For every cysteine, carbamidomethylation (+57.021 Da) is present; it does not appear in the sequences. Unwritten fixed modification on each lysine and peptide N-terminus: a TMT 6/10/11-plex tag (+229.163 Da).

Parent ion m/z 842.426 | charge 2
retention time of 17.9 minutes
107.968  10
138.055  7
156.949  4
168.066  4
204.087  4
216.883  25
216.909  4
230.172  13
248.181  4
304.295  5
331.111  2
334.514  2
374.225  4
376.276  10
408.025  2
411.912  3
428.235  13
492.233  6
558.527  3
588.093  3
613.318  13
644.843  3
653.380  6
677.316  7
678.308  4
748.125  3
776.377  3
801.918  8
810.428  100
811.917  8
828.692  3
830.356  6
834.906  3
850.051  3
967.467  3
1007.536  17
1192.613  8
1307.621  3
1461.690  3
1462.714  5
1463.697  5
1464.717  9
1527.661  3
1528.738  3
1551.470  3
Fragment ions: 376.276: y1 +K; 653.380: y3 +NY; 1007.536: y6 +PQE; 1192.613: y8 +GQ; 492.233: b2 +M(ox)N(deam); 677.316: b4 +GQ; 428.235: b2-CH4SO; 613.318: b4-CH4SO; 967.467: b7-CH4SO; 810.428: parent-CH4SO++; 230.172: tag ion
Call: M(ox)N(deam)GQPQENYK 99%
Modifications: oxidation on M1 and deamidation on N2; Theoretical neutral mass: 1682.8340 Da; Matched intensity: 55%; Precursor neutral mass: 1682.837 Da

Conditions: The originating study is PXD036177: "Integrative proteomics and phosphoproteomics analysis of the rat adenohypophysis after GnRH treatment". Sample organism: Rattus norvegicus. Experimental condition: material: adenohypophysis; multiplexed conditions: negative control and GnRH (gonadorelin) treated. Enzyme used for proteolysis: trypsin. Instrument: Q Exactive HF, HCD.